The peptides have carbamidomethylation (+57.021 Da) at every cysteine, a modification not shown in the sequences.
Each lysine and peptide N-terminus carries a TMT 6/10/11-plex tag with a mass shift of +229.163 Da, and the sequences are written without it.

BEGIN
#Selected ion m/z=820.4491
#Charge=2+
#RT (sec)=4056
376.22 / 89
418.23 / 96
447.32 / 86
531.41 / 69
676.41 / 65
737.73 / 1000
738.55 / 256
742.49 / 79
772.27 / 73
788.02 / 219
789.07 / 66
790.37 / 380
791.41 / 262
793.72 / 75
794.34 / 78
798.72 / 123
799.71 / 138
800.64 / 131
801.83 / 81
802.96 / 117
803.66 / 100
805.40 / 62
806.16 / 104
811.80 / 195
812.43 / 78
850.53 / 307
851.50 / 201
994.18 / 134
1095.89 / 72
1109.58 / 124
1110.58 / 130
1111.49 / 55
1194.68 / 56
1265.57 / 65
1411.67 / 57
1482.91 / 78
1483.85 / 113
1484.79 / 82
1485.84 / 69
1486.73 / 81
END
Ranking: {"TSLGSDSSTQAK": "secure, 99%"}
Theoretical neutral mass: 1638.8830 Da; Precursor mass error: +0.4 ppm; Backbone bonds with an ion: 6 of 11; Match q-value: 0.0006; Protein: Adenylate cyclase type 9 (ADCY9, O60503); Position in protein: 1291-1302; Residues whose order the peaks leave open: T1-S2, G4-D6, T9-Q10
Identified fragments: y1 at 376.22; b2 at 418.23; y2 at 447.32; b3 at 531.41; y4 at 676.41; b6-H2O at 772.27; b6 at 790.37; y6 at 850.53; y6 M+1 at 851.50; y9 at 1109.58

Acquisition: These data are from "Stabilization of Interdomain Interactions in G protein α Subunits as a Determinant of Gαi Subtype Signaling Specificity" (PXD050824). The sample originates from Homo sapiens. On-bead tryptic digestion of proximity-labeled proteins, TMT 11-plex labeling, high-pH reversed-phase fractionation into eight fractions; nanoLC C18 50 cm, Orbitrap Fusion with multinotch SPS-MS3 quantitation. Digest: trypsin. Tandem mass spectra were obtained on Orbitrap Fusion by means of CID fragmentation. Fragments were measured at unit resolution, so match them within 0.5 m/z.